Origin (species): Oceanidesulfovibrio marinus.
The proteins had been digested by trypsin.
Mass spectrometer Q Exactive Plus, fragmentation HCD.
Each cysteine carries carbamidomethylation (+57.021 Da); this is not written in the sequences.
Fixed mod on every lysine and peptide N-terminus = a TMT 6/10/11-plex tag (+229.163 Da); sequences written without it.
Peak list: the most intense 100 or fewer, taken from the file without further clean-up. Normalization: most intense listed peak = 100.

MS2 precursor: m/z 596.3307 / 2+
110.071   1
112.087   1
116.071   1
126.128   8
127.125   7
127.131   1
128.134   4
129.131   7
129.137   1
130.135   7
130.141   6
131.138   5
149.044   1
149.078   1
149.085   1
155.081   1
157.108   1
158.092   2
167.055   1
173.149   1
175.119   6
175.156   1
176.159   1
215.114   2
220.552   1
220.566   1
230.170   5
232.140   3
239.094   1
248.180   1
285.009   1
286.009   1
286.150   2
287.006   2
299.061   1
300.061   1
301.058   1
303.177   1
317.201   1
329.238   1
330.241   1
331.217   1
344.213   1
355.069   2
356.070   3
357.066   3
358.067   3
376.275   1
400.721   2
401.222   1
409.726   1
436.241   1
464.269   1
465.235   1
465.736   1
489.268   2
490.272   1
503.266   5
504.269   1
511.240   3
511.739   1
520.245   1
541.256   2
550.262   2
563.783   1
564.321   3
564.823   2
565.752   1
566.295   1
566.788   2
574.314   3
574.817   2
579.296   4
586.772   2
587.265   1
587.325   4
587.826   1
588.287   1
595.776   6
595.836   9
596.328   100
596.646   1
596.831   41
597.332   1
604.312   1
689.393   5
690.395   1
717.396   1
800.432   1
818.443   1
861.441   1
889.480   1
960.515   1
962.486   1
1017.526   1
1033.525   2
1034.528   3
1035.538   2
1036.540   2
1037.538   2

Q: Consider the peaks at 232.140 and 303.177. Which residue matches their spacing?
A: Gap 71.037: alanine (A), residue mass 71.037.

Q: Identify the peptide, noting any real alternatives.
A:
1) TGDTLTAAGR (almost certain)

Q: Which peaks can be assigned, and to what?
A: y1 175.119, y2 232.140, y3 303.177, y7 689.393, y9 861.441, b1 331.217, b3 503.266, b4 604.312, b5 717.396, b6 818.443, b7 889.480, b8 960.515, y1-18 157.108, y1-17 158.092, y2-17 215.114, y3-17 286.150, b6-18 800.432, precursor-18^2 587.325, precursor^2 596.328, immonium R-17 112.087, tag ion 230.170, reporter 126.128, reporter 127.125, reporter 127.131, reporter 128.134, reporter 129.131, reporter 129.137, reporter 130.135, reporter 130.141, reporter 131.138, b3 M+1 504.269, precursor-18^2 M+1 587.826, precursor^2 M+1 596.831, precursor^2 M+2 597.332, y7 M+1 690.395

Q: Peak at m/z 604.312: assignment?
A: The ion observed at m/z 604.312 is b4. It represents the first 4 residues (TGDT), charge 1+.

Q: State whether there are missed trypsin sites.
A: Missed sites: 0.

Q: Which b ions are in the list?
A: b1, b3, b4, b5, b6, b7 and b8.

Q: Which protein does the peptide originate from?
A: Elongation factor G (fusA, A0A6P1ZMF2), residues 387 to 396.